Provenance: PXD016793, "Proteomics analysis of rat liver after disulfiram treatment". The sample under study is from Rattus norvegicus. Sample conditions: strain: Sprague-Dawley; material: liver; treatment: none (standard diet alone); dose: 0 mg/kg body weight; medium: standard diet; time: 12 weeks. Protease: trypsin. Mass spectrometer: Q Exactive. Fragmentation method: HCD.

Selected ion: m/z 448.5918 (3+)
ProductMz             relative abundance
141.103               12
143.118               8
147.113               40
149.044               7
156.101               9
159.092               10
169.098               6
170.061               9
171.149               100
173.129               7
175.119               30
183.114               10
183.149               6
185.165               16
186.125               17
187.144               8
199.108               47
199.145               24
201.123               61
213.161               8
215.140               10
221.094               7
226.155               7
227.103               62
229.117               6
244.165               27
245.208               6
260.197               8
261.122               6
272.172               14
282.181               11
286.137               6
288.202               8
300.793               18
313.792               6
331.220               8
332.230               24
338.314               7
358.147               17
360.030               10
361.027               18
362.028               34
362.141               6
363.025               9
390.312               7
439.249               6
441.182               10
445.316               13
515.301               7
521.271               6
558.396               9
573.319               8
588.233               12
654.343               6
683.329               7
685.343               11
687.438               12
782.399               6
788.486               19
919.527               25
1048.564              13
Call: VVPEMTEILK(+57.02)K
Confidence: 0.90
Molecular formula: C60H106N14O18S
Calculated monoisotopic mass: 1342.7530 Da
Explained intensity: 32%
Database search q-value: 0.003
Stretches of unproven order: none
Identified fragments:
147.113,y1+
171.149,a2+
199.145,b2+
332.230,y2+
445.316,y3+
558.396,y4+
573.319,y9++
588.233,internal PEMTE
687.438,y5+
788.486,y6+
919.527,y7+
1048.564,y8+